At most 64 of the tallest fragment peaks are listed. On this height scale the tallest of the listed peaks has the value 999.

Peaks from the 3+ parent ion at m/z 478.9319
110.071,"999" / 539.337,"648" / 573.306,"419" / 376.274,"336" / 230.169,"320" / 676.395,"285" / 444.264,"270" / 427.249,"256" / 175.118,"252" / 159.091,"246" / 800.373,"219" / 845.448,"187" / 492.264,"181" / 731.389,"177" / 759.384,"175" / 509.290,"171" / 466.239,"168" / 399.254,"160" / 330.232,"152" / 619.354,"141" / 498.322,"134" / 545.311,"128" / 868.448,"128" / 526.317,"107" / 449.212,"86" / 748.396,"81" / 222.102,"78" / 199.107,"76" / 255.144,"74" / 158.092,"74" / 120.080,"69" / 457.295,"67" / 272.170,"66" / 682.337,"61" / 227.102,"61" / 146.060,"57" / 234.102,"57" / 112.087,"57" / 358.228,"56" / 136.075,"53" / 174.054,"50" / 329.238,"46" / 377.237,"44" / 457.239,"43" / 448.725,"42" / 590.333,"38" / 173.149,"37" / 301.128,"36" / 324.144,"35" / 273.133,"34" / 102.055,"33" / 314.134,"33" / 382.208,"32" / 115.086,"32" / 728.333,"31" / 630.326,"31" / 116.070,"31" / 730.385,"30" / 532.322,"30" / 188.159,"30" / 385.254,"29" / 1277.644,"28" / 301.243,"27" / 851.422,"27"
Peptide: [TMT6plex]-VDEWHYK[TMT6plex] - near certain, 99%
Mods: a TMT 6/10/11-plex tag on the N-terminus and a TMT 6/10/11-plex tag on K7
Chemical formula: C62[13C]8H101N13[15N]2O17
Monoisotopic mass: 1433.7709 Da
Intensity explained: 55%
Bonds covered: 6 of 6
Identified fragments: E immonium 102.055; H immonium 110.071; Y immonium 136.075; W immonium 159.091; tag ion 230.169; int. HY-CO 273.133; int. HY 301.128; a1 301.243; int. WH 324.144; b1 329.238; y1 376.274; b2 444.264; b5 2+ 448.725; y2 539.337; a3 545.311; b3 573.306; y3 676.395; a4 731.389; b4 759.384; y4-NH3 845.448

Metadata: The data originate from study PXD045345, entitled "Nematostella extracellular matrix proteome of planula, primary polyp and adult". This one is from Nematostella vectensis. Recorded for this sample: material: decellularized mesoglea (extracellular matrix). Digestion enzyme: trypsin. The peptides were measured on Q Exactive.